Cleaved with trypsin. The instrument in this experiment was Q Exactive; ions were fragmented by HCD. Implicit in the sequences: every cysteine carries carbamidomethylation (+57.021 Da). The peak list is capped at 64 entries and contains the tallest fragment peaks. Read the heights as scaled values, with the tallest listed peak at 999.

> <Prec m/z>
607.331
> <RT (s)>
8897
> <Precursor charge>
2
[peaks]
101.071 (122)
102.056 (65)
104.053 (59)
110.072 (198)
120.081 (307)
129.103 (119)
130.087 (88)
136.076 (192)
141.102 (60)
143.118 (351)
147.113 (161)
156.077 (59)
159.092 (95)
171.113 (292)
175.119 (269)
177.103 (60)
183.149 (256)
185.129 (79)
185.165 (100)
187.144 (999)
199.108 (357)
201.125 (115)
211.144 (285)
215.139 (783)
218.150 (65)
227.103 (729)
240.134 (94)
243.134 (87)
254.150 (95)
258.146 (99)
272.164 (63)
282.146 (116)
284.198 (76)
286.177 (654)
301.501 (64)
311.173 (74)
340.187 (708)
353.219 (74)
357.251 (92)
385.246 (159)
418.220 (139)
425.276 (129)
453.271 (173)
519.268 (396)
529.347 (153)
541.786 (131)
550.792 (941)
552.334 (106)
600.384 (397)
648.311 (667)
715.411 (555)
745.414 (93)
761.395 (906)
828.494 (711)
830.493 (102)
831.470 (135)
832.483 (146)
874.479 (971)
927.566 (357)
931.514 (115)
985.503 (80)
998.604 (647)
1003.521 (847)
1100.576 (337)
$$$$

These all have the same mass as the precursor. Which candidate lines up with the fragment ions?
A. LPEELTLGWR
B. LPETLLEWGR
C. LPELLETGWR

C
The number of matched b and y ions is 8 for A, 8 for B and 12 for C.

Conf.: almost certain
Assignments: 874.479 -> y7, 550.792 -> y9 2+, 761.395 -> y6, 1003.521 -> y8, 215.139 -> int(EL-CO), 227.103 -> int(PE), 340.187 -> b3, 648.311 -> y5, 519.268 -> y4, 199.108 -> int(PE-CO), 1100.576 -> y9, 211.144 -> b2, 175.119 -> y1, 183.149 -> a2, 453.271 -> b4, 418.220 -> y3, 541.786 -> y9-H2O 2+, 425.276 -> a4, 159.092 -> imm(W), 243.134 -> int(EL), 985.503 -> y8-H2O, 102.056 -> imm(E)